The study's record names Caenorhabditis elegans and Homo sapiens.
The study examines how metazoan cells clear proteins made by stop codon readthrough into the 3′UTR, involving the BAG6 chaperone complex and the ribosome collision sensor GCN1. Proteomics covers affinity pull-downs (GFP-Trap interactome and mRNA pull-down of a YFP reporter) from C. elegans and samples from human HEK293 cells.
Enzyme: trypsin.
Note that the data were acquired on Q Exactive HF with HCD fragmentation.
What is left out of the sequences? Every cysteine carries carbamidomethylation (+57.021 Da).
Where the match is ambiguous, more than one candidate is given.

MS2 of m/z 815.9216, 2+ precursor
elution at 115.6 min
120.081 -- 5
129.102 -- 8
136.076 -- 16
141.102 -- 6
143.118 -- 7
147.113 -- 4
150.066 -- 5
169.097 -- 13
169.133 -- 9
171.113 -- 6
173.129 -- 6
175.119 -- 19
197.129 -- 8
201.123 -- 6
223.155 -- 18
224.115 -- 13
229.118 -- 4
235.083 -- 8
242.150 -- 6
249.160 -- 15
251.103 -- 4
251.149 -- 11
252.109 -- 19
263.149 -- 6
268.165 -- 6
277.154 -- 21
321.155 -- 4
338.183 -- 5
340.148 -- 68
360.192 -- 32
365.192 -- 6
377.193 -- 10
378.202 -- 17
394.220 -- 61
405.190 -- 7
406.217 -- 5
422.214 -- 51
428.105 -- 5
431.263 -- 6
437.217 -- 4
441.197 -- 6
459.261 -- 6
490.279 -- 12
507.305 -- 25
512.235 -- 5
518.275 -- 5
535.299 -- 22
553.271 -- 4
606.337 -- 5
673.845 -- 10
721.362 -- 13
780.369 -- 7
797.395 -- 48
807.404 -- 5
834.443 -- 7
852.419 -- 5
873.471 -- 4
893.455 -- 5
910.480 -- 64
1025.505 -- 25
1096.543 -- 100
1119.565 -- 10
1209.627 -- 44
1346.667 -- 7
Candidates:
* GLNHIADLPFSQYR	0.99
Chemical formula: C74H111N21O21
Theoretical neutral mass: 1629.8263 Da
Precursor mass error: +1.4 ppm
Intensity explained: 67%
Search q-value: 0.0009
From protein: Cathepsin L-like (cpl-1, O45734)
Residues: 79-92
Precursor neutral mass: 1629.829 Da
What each peak is:
120.081 -- 5 [imm(F)]
129.102 -- 8 [unknown]
136.076 -- 16 [imm(Y)]
141.102 -- 6 [unknown]
143.118 -- 7 [a2]
147.113 -- 4 [unknown]
150.066 -- 5 [unknown]
169.097 -- 13 [unknown]
169.133 -- 9 [unknown]
171.113 -- 6 [b2]
173.129 -- 6 [unknown]
175.119 -- 19 [y1]
197.129 -- 8 [unknown]
201.123 -- 6 [internal DL-CO]
223.155 -- 18 [internal HI-CO]
224.115 -- 13 [internal NH-CO]
229.118 -- 4 [internal DL]
235.083 -- 8 [unknown]
242.150 -- 6 [unknown]
249.160 -- 15 [unknown]
251.103 -- 4 [unknown]
251.149 -- 11 [internal HI]
252.109 -- 19 [internal NH]
263.149 -- 6 [unknown]
268.165 -- 6 [unknown]
277.154 -- 21 [unknown]
321.155 -- 4 [y2-NH3]
338.183 -- 5 [y2]
340.148 -- 68 [unknown]
360.192 -- 32 [unknown]
365.192 -- 6 [internal LNH]
377.193 -- 10 [unknown]
378.202 -- 17 [unknown]
394.220 -- 61 [a4]
405.190 -- 7 [b4-NH3]
406.217 -- 5 [unknown]
422.214 -- 51 [b4]
428.105 -- 5 [unknown]
431.263 -- 6 [unknown]
437.217 -- 4 [internal HIAD]
441.197 -- 6 [unknown]
459.261 -- 6 [unknown]
490.279 -- 12 [unknown]
507.305 -- 25 [a5]
512.235 -- 5 [unknown]
518.275 -- 5 [b5-NH3]
535.299 -- 22 [b5]
553.271 -- 4 [y4]
606.337 -- 5 [b6]
673.845 -- 10 [y11^2+]
721.362 -- 13 [b7]
780.369 -- 7 [y6-NH3]
797.395 -- 48 [y6]
807.404 -- 5 [prec-NH3^2+]
834.443 -- 7 [b8]
852.419 -- 5 [unknown]
873.471 -- 4 [unknown]
893.455 -- 5 [y7-NH3]
910.480 -- 64 [y7]
1025.505 -- 25 [y8]
1096.543 -- 100 [y9]
1119.565 -- 10 [unknown]
1209.627 -- 44 [y10]
1346.667 -- 7 [unknown]